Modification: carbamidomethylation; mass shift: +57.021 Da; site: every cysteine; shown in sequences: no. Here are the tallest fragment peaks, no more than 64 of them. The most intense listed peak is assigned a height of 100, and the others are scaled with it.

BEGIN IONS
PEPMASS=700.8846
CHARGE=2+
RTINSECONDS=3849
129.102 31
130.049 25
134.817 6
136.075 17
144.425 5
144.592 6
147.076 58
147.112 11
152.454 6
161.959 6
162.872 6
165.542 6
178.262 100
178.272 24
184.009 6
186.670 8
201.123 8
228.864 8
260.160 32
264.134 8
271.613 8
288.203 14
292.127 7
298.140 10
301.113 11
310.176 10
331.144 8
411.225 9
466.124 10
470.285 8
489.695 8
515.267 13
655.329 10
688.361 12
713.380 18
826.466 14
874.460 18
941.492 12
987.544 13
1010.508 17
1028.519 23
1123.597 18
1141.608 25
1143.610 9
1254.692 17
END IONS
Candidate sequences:
1. SAKPETVIDSLLQ: very strong, 99%
Mods: none | Calculated monoisotopic mass: 1399.7559 Da | Precursor error: -0.9 ppm | Cleavages seen: 6 of 12 | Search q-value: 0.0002 | From protein: Kinesin-like protein (KIF3A, A0A2I3M0E4) | Position in protein: 739-751 | Neutral mass: 1399.755 Da
Interpreted peaks: 147.08 (y1); 260.16 (y2); 1141.61 (b11); 130.05 (y1-NH3); 1028.52 (b10); 713.38 (b7); 1123.60 (b11-H2O); 1010.51 (b10-H2O); 1254.69 (b12); 826.47 (b8); 941.49 (b9); 655.33 (internal PETVID)

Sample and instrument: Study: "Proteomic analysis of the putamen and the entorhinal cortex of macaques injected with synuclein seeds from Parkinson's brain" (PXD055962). The sample: organism: Papio (baboon). Proteins were proteolysed with trypsin. Precursors were fragmented using HCD; instrument: Orbitrap Fusion Lumos.